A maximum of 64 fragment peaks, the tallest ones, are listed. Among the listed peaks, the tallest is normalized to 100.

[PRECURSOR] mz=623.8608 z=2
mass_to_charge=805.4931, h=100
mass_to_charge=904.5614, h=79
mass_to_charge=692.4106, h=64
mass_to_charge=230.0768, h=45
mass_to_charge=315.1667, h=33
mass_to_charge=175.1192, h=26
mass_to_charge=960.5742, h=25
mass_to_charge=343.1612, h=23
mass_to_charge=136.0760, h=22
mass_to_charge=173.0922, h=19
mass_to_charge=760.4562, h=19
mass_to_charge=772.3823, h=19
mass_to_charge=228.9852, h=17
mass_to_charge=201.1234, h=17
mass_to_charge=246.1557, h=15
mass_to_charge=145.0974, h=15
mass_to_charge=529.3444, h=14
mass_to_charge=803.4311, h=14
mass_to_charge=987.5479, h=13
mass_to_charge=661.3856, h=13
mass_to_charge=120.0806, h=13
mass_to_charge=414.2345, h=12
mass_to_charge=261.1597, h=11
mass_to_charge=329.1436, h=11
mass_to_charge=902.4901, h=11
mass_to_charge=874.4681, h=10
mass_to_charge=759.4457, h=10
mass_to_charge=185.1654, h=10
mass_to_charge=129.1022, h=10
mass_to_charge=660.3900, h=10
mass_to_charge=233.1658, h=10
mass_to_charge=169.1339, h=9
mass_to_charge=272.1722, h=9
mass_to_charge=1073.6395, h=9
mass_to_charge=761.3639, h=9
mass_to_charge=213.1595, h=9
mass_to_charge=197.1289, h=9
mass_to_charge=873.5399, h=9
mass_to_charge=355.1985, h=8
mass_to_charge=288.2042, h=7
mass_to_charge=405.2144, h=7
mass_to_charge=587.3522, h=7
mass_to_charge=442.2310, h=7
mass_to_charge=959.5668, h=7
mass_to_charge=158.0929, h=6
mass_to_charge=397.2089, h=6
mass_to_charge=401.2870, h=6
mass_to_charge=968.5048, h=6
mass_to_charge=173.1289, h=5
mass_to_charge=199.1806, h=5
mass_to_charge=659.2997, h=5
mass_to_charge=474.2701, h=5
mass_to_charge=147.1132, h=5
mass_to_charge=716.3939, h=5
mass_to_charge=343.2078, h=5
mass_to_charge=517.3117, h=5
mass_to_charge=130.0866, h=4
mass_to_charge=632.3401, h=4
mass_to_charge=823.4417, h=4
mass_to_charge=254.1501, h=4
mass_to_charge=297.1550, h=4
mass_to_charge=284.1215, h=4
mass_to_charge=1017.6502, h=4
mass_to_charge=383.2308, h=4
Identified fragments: 136.08 immonium Y, 158.09 y1-NH3, 175.12 y1, 185.17 internal IV-CO, 213.16 internal IV, 230.08 b3, 288.20 y2, 315.17 a4, 343.16 b4, 401.29 y3, 405.21 internal LYQ, 414.23 a5, 442.23 b5, 529.34 y4, 692.41 y5, 805.49 y6, 904.56 y7, 1017.65 y8
Rank 1: GGDIVLYQLLR (confident)
Elemental formula: C57H95N15O16
Intensity explained: 52%
Bond coverage: 8 of 10
Observed mass: 1245.707 Da
Residues the ladder does not order: G1-D3
Likely also present: KAGDETGLPVVSEILDAR, charge 3, m/z 624.00; its peaks: 246.16 y2, 474.27 y4, 587.35 y5, 659.30 b7, 716.39 y6, 772.38 b8, 803.43 y7, 902.49 y8, 968.50 b10

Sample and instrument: Sample conditions: organism: Metallosphaera javensis; material: whole cells; treatment: none (host monoculture). Protease: trypsin. Mass spectrometer: Orbitrap Exploris 480. Fragmentation method: HCD.